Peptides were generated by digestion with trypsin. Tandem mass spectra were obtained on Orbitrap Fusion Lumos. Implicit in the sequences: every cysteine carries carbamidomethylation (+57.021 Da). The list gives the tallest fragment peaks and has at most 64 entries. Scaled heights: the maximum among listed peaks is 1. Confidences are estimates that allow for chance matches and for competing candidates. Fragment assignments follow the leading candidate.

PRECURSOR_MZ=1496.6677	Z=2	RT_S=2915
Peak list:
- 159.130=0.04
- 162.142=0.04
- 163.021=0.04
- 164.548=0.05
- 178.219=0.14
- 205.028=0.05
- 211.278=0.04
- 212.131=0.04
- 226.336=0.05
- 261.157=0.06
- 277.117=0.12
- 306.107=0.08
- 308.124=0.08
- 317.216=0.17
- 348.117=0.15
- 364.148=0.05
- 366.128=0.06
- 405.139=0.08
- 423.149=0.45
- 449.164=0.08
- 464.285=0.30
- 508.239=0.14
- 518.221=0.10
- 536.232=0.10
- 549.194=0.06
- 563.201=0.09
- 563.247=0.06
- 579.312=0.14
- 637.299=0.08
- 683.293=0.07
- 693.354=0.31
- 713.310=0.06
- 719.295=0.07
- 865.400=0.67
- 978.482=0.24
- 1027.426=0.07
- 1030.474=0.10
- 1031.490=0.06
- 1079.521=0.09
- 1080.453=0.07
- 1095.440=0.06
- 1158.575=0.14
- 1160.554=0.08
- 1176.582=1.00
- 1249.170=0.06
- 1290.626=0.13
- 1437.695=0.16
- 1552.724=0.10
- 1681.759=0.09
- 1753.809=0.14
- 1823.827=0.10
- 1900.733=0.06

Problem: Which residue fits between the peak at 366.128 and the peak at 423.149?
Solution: A gap of 57.021 fits glycine (G), residue mass 57.021.

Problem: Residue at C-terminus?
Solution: Lysine (K)

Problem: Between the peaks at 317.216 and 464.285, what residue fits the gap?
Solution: Peak-to-peak difference 147.069; matches phenylalanine (F), residue mass 147.068.

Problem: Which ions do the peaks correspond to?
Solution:
317.216,y3
464.285,y4
579.312,y5
693.354,y6
865.400,y8
978.482,y9
1079.521,y10
1176.582,y11
1290.626,y12
1437.695,y13
1552.724,y14
1681.759,y15
1823.827,y17
366.128,b3
423.149,b4
536.232,b5
683.293,b6
1027.426,b10
1158.575,y11-H2O
348.117,b3-H2O
405.139,b4-H2O
518.221,b5-H2O
1080.453,b11-H2O
508.239,a5
261.157,internal-IF
277.117,internal-FE
308.124,internal-SYG
364.148,internal-FES

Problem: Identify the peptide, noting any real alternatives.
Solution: N[Deamidated]SYGIFESAGAAAAEDFNPTLGDNDFGIK (prob. 98%)

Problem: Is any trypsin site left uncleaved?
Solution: None.

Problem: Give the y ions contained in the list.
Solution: y3, y4, y5, y6, y8, y9, y10, y11, y12, y13, y14, y15 and y17.

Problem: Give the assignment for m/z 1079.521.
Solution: Ion: y10. m/z: 1079.521. Corresponds to the last 10 residues (TLGDNDFGIK), charge 1+.